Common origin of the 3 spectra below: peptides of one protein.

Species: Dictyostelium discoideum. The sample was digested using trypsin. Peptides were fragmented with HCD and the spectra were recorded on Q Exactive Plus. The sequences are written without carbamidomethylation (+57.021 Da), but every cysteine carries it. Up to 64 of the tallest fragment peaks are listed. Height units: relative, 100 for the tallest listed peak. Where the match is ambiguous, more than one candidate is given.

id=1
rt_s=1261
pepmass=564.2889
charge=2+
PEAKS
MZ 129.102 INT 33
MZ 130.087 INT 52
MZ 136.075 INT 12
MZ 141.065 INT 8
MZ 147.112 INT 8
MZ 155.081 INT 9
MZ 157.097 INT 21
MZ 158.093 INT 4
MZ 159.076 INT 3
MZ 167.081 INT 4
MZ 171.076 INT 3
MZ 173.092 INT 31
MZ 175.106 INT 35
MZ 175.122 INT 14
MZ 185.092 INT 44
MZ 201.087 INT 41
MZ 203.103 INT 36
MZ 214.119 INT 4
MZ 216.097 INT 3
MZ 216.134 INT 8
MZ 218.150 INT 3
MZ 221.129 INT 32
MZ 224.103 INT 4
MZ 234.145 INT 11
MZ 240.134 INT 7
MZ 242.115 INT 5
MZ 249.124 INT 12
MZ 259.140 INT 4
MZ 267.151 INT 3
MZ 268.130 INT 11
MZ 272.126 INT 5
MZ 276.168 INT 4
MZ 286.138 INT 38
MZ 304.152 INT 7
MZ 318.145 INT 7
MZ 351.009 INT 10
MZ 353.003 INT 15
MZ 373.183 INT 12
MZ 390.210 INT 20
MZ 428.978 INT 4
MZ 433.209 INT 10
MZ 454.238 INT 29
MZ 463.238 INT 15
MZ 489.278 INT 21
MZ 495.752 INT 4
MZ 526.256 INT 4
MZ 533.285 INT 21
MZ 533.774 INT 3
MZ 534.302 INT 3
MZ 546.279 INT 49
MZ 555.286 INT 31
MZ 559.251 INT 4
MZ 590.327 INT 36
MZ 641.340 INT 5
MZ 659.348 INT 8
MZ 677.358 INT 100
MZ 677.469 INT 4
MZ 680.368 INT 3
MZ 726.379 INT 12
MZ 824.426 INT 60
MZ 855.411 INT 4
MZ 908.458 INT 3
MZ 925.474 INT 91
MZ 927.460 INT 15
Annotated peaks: 158.093 is y1-NH3, 175.106 is a2, 175.122 is y1, 185.092 is b2-H2O, 203.103 is b2, 214.119 is int. VN, 216.097 is int. NT, 221.129 is int. TF-CO, 249.124 is int. TF, 259.140 is y2-NH3, 276.168 is y2, 286.138 is b3-H2O, 304.152 is b3, 373.183 is y3-NH3, 390.210 is y3, 433.209 is b4-H2O, 454.238 is y8-H2O++, 463.238 is y8++, 489.278 is y4, 555.286 is prec-H2O++, 590.327 is y5, 659.348 is y6-H2O, 677.358 is y6, 824.426 is y7, 925.474 is y8
Top hit: TTTFSTVNTR
Assignment confidence: confident

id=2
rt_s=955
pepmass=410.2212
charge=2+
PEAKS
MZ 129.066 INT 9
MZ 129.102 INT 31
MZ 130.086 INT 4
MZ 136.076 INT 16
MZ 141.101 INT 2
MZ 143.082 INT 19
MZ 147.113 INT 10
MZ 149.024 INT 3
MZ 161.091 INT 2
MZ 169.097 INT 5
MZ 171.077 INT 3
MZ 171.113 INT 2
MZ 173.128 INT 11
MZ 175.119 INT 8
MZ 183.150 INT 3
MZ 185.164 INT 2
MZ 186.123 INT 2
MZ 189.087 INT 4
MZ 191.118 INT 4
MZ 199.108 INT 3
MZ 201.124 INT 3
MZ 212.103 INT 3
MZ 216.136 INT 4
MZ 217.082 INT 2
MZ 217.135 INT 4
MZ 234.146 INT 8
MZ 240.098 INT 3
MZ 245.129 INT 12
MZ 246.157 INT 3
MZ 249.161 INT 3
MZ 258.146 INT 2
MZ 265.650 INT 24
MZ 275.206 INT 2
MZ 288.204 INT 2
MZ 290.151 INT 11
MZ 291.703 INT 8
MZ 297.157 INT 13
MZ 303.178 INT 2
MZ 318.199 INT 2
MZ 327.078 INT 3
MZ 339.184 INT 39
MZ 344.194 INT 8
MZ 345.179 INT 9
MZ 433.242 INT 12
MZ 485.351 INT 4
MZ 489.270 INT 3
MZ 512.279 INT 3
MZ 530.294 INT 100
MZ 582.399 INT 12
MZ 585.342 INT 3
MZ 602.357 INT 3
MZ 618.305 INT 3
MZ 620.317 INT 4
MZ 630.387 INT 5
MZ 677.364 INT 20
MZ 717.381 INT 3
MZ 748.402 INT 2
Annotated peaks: 129.102 is y1-H2O, 130.086 is y1-NH3, 141.101 is int. PA-CO, 143.082 is b2, 147.113 is y1, 169.097 is int. PA, 216.136 is y2-H2O, 217.135 is int. FP-CO, 234.146 is y2, 245.129 is int. FP, 265.650 is y5++, 290.151 is b3, 297.157 is int. PAQ, 339.184 is y6++, 344.194 is y3-H2O, 345.179 is y3-NH3, 433.242 is y4, 512.279 is y5-H2O, 530.294 is y5, 677.364 is y6, 748.402 is y7
Top hit: AAFPAQSK
Assignment confidence: confident

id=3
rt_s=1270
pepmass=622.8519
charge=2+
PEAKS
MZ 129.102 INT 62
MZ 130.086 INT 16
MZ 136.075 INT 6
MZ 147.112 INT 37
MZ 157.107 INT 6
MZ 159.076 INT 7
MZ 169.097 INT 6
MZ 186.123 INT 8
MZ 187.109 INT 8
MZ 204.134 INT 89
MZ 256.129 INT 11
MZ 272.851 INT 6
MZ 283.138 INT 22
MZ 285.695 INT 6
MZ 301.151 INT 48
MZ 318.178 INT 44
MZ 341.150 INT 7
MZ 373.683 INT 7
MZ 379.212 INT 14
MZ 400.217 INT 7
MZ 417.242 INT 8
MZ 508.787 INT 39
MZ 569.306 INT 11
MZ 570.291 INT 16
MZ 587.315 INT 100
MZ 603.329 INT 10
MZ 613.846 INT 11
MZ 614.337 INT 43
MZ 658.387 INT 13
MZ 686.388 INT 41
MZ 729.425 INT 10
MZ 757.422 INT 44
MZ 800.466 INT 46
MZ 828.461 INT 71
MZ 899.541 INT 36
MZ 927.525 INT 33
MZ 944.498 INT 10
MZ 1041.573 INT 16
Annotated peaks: 129.102 is y1-H2O, 130.086 is y1-NH3, 147.112 is y1, 186.123 is y2-H2O, 187.109 is y2-NH3, 204.134 is y2, 301.151 is y3-NH3, 318.178 is y3, 379.212 is b7++, 400.217 is y4-NH3, 417.242 is y4, 569.306 is b5-H2O, 570.291 is b5-NH3, 587.315 is b5, 613.846 is prec-H2O++, 614.337 is prec-NH3++, 658.387 is y7, 686.388 is b6, 729.425 is a7, 757.422 is b7, 800.466 is a8, 828.461 is b8, 927.525 is b9, 1041.573 is b10
Top hit: RTTIDVAAVNGK
Assignment confidence: confident

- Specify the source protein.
  Large ribosomal subunit protein eL28 (rpl28, Q9GS21).

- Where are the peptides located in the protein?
  RTTIDVAAVNGK (46-57), AAFPAQSK (68-75), TTTFSTVNTR (77-86).

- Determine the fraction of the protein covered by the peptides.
  30 of 132 residues covered (23%).